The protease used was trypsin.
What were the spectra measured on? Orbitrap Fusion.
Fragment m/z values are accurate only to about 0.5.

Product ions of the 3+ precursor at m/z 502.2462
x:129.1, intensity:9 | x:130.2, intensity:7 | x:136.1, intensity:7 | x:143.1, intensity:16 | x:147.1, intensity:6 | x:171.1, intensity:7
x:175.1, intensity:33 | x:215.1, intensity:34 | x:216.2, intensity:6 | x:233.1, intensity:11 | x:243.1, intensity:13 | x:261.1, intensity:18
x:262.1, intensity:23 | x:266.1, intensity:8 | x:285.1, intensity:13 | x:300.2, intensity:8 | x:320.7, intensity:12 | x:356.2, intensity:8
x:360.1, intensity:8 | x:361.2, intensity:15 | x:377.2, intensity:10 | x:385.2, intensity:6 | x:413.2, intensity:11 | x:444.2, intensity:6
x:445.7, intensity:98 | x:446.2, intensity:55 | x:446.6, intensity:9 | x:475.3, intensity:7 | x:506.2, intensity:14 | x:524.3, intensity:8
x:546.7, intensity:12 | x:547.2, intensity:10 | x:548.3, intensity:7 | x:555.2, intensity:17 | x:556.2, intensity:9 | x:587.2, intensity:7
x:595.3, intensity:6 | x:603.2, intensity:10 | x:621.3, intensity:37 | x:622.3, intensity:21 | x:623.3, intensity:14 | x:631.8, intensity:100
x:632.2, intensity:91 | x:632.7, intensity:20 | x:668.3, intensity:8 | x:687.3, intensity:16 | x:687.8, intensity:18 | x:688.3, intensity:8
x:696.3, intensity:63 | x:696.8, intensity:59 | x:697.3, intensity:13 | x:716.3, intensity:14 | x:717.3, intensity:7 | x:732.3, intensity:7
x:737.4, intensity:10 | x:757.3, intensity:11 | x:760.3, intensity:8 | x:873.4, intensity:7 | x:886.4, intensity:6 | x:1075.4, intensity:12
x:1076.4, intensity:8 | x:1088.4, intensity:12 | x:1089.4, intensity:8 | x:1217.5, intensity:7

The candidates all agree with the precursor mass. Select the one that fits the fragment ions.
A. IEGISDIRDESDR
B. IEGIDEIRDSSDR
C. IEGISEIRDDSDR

Option A, IEGISDIRDESDR. The matched b and y ions number 12 for A, 9 for B and 9 for C.

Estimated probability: 99%
Peak annotations: 175.1 = y1, 215.1 = a2, 243.1 = b2, 300.2 = b3, 360.1 = y3-17, 377.2 = y3, 385.2 = a4, 413.2 = b4, 445.7 = y7^2+, 506.2 = y4, 546.7 = y9^2+, 603.2 = y10^2+ or y5-18, 621.3 = y5, 631.8 = y11^2+, 687.3 = y12-18^2+, 696.3 = y12^2+, 760.3 = y6-17, 873.4 = y7-17